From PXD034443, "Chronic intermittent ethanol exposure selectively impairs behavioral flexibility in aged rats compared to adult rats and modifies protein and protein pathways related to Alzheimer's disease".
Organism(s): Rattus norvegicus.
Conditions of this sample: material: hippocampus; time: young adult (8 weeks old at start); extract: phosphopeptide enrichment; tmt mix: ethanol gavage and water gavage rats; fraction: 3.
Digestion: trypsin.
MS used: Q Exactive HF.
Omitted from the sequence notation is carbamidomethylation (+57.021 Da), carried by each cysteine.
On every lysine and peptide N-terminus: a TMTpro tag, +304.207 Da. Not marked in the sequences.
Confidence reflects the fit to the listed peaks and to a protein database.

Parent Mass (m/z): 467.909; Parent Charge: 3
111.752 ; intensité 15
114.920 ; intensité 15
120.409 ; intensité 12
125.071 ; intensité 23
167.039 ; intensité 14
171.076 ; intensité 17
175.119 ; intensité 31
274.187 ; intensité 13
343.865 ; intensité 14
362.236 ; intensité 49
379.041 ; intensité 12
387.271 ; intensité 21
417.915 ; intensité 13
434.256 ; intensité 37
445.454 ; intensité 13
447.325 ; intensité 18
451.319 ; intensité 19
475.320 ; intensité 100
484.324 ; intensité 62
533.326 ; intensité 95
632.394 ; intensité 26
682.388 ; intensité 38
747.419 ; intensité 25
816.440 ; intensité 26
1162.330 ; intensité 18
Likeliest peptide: GIM[Oxidation]ES[Phospho]PIVR (99%)
Modifications: oxidation on M3 and phosphorylation on S5
Monoisotopic mass: 1400.7059 Da
Intensity explained: 46%
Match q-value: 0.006
Precursor neutral mass: 1400.705 Da
Residues whose order the peaks leave open: M3-S5
Ion assignments:
111.752 ; intensité 15 <none>
114.920 ; intensité 15 <none>
120.409 ; intensité 12 <none>
125.071 ; intensité 23 <none>
167.039 ; intensité 14 <none>
171.076 ; intensité 17 <none>
175.119 ; intensité 31 <y1>
274.187 ; intensité 13 <y2>
343.865 ; intensité 14 <none>
362.236 ; intensité 49 <b1>
379.041 ; intensité 12 <none>
387.271 ; intensité 21 <y3>
417.915 ; intensité 13 <none>
434.256 ; intensité 37 <none>
445.454 ; intensité 13 <none>
447.325 ; intensité 18 <a2>
451.319 ; intensité 19 <none>
475.320 ; intensité 100 <b2>
484.324 ; intensité 62 <y4>
533.326 ; intensité 95 <none>
632.394 ; intensité 26 <none>
682.388 ; intensité 38 <y6-98>
747.419 ; intensité 25 <none>
816.440 ; intensité 26 <none>
1162.330 ; intensité 18 <none>